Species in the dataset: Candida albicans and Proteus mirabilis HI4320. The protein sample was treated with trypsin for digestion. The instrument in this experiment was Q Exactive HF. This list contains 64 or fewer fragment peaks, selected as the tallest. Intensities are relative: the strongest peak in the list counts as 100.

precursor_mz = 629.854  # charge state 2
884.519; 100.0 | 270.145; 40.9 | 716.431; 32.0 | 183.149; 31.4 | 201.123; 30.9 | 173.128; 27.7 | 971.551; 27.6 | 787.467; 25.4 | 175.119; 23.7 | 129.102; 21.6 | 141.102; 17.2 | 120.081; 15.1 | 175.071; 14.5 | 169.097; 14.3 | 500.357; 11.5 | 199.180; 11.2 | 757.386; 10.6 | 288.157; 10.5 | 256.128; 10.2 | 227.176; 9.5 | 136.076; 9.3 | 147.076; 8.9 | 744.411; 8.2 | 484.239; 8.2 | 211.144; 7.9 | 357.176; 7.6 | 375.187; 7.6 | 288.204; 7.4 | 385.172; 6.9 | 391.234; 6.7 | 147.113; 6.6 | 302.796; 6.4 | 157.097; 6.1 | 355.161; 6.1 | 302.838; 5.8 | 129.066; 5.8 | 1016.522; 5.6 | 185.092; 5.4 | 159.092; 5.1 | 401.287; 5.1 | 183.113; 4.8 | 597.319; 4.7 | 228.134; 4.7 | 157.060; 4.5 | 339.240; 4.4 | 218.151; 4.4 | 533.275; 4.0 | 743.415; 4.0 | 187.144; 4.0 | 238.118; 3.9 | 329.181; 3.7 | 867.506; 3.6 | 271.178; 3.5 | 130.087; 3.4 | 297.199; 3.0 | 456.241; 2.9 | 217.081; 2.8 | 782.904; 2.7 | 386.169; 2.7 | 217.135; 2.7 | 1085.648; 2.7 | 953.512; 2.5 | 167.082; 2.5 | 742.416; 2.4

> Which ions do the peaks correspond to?
175.119  y1+ +R
288.204  y2+ +L
401.287  y3+ +I
500.357  y4+ +V
716.431  y6+ +SE
787.467  y7+ +A
884.519  y8+ +P
971.551  y9+ +S
175.071  b2+ +SS
288.157  b3+ +L
375.187  b4+ +S
271.178  y2-NH3+
157.060  b2-H2O+
270.145  b3-H2O+
357.176  b4-H2O+
147.076  a2+
141.102  internal-PA-CO
157.097  internal-SP-CO
167.082  internal-SP-H2O
169.097  internal-PA
173.128  internal-SL-CO
183.113  internal-SL-H2O
185.092  internal-SP
199.180  internal-IL-CO
201.123  internal-SL
217.081  internal-SE
227.176  internal-IL
238.118  internal-SPA-H2O
256.128  internal-SPA
385.172  internal-PASE
484.239  internal-PASEV

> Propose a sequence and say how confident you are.
SSLSPASEVILR [firm, 99%]

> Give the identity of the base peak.
m/z 884.519 corresponds to y8+, i.e. the last 8 residues (PASEVILR), charge 1+.